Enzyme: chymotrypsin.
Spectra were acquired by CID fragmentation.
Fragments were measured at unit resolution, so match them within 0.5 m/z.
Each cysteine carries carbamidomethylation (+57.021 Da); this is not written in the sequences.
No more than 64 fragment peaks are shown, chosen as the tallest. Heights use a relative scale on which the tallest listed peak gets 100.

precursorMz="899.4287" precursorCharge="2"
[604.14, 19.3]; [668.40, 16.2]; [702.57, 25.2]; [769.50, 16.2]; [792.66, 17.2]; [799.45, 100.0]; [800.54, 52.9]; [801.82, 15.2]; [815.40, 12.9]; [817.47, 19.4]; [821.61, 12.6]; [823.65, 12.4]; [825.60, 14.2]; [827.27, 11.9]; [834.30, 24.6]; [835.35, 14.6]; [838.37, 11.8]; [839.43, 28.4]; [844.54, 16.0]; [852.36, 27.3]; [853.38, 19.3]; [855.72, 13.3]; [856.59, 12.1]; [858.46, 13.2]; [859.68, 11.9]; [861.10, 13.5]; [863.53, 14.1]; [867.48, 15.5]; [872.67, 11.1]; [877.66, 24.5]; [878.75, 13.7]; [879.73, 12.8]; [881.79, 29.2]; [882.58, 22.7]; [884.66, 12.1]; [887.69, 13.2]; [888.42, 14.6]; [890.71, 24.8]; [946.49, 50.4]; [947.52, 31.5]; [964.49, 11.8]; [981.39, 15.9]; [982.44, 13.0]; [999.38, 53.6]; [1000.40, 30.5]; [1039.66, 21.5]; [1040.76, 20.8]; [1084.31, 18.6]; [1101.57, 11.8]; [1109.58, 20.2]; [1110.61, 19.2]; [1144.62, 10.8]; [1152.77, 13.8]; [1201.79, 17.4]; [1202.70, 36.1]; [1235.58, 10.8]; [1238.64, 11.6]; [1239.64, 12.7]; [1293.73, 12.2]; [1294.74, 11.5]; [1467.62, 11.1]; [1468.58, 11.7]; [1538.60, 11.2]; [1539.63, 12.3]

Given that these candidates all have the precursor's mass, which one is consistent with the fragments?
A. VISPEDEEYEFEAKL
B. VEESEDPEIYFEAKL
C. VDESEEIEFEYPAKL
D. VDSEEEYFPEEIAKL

The answer is D. Matched b and y ions by option: 3 for A, 4 for B, 7 for C and 11 for D.

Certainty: 0.99
Fragment annotation: 799.45 (y7), 999.38 (b8), 800.54 (y7 13C), 946.49 (y8), 947.52 (y8 13C), 1000.40 (b8 13C), 852.36 (b7), 890.71 (precursor-18(2+)), 834.30 (b7-18), 1109.58 (y9), 853.38 (b7 13C), 981.39 (b8-18), 835.35 (b7-18 13C), 1539.63 (b13 13C), 1468.58 (b12 13C), 1238.64 (y10), 1538.60 (b13), 1467.62 (b12)